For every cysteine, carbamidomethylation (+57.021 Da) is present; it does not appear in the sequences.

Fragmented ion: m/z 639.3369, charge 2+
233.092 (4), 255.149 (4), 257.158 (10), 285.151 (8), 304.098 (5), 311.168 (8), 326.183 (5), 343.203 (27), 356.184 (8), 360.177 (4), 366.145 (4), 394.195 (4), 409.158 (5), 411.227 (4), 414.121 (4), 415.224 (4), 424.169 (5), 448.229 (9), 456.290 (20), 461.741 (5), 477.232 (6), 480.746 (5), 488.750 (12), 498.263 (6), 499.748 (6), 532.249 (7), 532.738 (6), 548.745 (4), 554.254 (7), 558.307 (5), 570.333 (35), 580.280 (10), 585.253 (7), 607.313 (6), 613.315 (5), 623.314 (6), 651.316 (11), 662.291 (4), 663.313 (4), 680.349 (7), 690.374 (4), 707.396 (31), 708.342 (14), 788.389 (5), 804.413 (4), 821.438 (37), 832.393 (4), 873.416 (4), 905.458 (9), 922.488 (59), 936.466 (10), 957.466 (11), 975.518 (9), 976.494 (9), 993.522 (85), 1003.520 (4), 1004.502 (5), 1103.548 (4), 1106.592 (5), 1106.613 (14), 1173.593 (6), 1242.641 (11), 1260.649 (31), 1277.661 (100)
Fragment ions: 257.16 [a3]; 285.15 [b3]; 326.18 [y3-NH3]; 343.20 [y3]; 411.23 [y7²⁺]; 456.29 [y4]; 461.74 [y8²⁺]; 488.75 [y9-NH3²⁺]; 554.25 [b6-NH3]; 570.33 [y5]; 680.35 [a7]; 690.37 [y6-NH3]; 707.40 [y6]; 708.34 [b7]; 804.41 [y7-NH3]; 821.44 [y7]; 905.46 [y8-NH3]; 922.49 [y8]; 975.52 [y9-H2O]; 976.49 [y9-NH3]; 993.52 [y9]; 1103.55 [b11]; 1106.61 [y10]
Top hit: GNIATNHNLPAR
Confidence: 0.99
Modified residues: none; Intensity explained: 54%; Cleavages seen: 9 of 11; From protein: Probable isocitrate dehydrogenase [NAD] gamma 2, mitochondrial (Q8BPC6); Protein positions: 113-124; Species: Mus musculus; Order taken from the database: G1-N2, P10-A11

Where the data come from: Sample organism: Mus musculus. Recorded for this sample: material: sperm from caudal epididymis; time: 8 weeks old; multiplexed genotypes: Tmem232 knockout and wild type. The peptides come from proteins digested with trypsin. Instrument of acquisition: timsTOF Pro. Fragments with a clear isotope pattern were recalculated as singly charged ions.